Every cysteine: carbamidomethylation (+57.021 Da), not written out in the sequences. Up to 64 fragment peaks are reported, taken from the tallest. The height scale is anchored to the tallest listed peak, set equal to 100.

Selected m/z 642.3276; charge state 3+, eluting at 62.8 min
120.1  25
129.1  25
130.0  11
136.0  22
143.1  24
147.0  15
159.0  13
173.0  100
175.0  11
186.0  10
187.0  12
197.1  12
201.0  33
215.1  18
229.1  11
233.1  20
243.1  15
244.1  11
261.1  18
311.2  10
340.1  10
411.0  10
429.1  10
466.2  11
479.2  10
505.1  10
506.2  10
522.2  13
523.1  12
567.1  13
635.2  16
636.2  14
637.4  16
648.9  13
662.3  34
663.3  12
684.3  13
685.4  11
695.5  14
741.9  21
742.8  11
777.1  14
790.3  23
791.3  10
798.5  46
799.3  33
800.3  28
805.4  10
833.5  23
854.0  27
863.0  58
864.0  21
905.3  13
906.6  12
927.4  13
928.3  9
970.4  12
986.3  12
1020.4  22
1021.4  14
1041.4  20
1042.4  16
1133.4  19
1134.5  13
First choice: TVELDAYLDDKPVQYR - high
Modifications: none
Chemical formula: C86H133N21O29
Calculated monoisotopic mass: 1923.9578 Da
Intensity explained: 40%
Source protein: Gelsolin-like domain-containing protein (A0A913XRM5)
Position in protein: 126-141
Order not fixed by the main ion series: T1-V2, L8-D10, P12-V13, Q14-Y15
Ions assigned: imm. Y = 136.0 | a2 = 173.0 | y1 = 175.0 | b2 = 201.0 | y3 = 466.2 | y10(2+) = 648.9 | y5 = 662.3 | y5 M+1 = 663.3 | y11(2+) = 684.3 | y12(2+) = 741.9 | y6 = 790.3 | y6 M+1 = 791.3 | y13(2+) = 798.5 | y14(2+) = 863.0 | b8 or y7 = 905.3 | y8 or b9 = 1020.4 | y9 = 1133.4 | y9 M+1 = 1134.5

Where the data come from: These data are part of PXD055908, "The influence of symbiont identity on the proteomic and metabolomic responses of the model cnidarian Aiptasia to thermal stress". The analysed material came from Exaiptasia diaphana. The study asks how the identity of the dinoflagellate symbiont (native Breviolum minutum versus non-native Symbiodinium microadriaticum or Durusdinium trenchii) shapes the host proteome and metabolome response of the anemone Aiptasia to heat stress. Inoculated anemones were kept at control temperature or ramped to 32 °C, with 5 replicate jars per symbiont and temperature, and the host fraction was analysed. The sample: material: host tissue fraction (symbionts removed). Digested with trypsin. Setup: Orbitrap Fusion Lumos, HCD. Fragment tolerance: 0.5 m/z.